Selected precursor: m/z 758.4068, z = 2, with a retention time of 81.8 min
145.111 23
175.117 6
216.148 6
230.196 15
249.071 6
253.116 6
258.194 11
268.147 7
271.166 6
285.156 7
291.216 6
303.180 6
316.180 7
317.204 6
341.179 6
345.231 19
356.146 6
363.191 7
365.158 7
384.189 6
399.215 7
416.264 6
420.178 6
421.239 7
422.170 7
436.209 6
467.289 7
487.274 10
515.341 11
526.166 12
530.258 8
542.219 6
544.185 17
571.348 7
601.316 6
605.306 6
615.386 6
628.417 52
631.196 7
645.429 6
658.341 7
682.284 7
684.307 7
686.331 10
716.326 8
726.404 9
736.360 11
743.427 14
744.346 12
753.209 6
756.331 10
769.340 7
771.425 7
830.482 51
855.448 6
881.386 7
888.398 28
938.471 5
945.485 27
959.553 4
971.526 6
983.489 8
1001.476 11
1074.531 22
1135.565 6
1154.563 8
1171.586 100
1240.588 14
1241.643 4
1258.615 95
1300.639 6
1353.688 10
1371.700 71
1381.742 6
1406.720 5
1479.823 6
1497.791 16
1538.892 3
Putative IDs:
#1 [iTRAQ4plex]-LSPEDSDIVLQR (0.99)
Modifications: an iTRAQ 4-plex tag on the N-terminus; Cleavages seen: 11 of 11; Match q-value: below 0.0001
Identified fragments: 175.117 is y1 | 303.180 is y2 | 416.264 is y3 | 628.417 is y5 | 743.427 is y6 | 830.482 is y7 | 945.485 is y8 | 1074.531 is y9 | 1171.586 is y10 | 1258.615 is y11 | 258.194 is b1 | 345.231 is b2 | 686.331 is b5 | 888.398 is b7 | 1001.476 is b8 | 726.404 is y6-NH3 | 1154.563 is y10-NH3 | 1240.588 is y11-H2O | 983.489 is b8-H2O | 230.196 is a1 | 544.185 is int PEDSD

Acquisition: The material is from Acidithiobacillus ferrooxidans ATCC 53993. Sample details: strain: ATCC 53993; material: cells; itraq mix: control (114), adapted to 100 mM CdSO4 (115), 60 min shock in 75 mM CdSO4 (116). The digesting enzyme was trypsin. Spectra from TripleTOF 5600.